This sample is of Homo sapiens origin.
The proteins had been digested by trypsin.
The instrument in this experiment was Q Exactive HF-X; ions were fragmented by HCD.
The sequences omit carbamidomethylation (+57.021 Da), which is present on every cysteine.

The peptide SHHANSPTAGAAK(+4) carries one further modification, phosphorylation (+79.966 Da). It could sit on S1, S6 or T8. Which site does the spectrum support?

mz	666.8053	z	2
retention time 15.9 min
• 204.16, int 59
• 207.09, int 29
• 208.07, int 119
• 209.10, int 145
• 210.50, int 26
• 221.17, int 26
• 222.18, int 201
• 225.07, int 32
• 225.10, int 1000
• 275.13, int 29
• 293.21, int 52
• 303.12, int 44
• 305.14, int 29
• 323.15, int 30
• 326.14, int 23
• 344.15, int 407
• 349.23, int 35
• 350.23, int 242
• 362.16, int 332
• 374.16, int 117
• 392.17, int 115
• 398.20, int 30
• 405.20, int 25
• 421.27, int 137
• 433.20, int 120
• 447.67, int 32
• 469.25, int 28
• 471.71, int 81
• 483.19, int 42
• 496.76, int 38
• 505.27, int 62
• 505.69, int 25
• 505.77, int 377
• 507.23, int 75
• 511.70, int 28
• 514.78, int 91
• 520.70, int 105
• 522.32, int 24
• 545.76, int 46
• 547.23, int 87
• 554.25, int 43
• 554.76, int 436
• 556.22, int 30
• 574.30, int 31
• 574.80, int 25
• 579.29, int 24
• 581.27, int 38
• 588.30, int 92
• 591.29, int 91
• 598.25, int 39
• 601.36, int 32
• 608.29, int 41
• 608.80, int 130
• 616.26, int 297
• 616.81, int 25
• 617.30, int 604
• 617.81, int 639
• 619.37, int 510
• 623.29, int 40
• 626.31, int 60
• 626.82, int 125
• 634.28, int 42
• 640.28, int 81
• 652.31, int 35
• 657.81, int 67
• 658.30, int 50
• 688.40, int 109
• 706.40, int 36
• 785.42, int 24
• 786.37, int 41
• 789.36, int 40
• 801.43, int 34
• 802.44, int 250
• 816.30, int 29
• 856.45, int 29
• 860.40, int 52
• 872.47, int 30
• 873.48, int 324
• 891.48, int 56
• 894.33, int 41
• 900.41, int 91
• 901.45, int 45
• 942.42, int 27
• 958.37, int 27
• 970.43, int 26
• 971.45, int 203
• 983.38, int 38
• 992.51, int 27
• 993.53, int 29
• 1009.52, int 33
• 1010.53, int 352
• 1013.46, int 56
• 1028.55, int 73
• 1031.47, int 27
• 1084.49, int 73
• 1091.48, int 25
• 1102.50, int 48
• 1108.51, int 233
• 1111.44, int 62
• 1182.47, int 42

The modification is located at S6, i.e. SHHANS(ph)PTAGAAK(+4). Take y(6) at 522.32 and y(7) at 619.37: this evidence fits S6 and not T8. Ion evidence (b(2) at 225.10, b(3) at 362.16 and y(11)^2 at 554.76) fits S6, not S1.

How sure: 0.99
Peak assignments: 204.16 [y(2)-H2O], 207.09 [b(2)-H2O], 209.10 [internal-HA], 222.18 [y(2)], 225.10 [b(2)], 275.13 [internal-HH], 293.21 [y(3)], 323.15 [internal-HAN], 344.15 [b(3)-H2O], 350.23 [y(4)], 362.16 [b(3)], 398.20 [internal-PTAGA], 405.20 [a(4)], 421.27 [y(5)], 433.20 [b(4)], 447.67 [b(8)-H2O^2], 471.71 [b(10)-H3PO4^2], 483.19 [b(9)-H2O^2], 505.77 [y(11)-H3PO4^2], 507.23 [b(11)-H3PO4^2], 511.70 [b(10)-H2O^2], 520.70 [b(10)^2], 522.32 [y(6)], 545.76 [y(11)-H2O^2], 547.23 [b(5)], 554.76 [y(11)^2], 556.22 [b(11)^2], 574.30 [y(12)-H3PO4^2], 601.36 [y(7)-H2O], 616.26 [b(6)-H3PO4], 617.81 [parent-H3PO4^2], 619.37 [y(7)], 623.29 [y(12)^2], 657.81 [parent-H2O^2], 658.30 [parent-NH3^2], 688.40 [y(8)-H3PO4], 786.37 [y(8)], 802.44 [y(9)-H3PO4], 873.48 [y(10)-H3PO4], 894.33 [b(8)-H2O], 900.41 [y(9)], 942.42 [b(10)-H3PO4], 971.45 [y(10)], 983.38 [b(9)], 1010.53 [y(11)-H3PO4], 1013.46 [b(11)-H3PO4], 1084.49 [b(12)-H3PO4], 1091.48 [y(11)-NH3], 1108.51 [y(11)], 1111.44 [b(11)], 1182.47 [b(12)]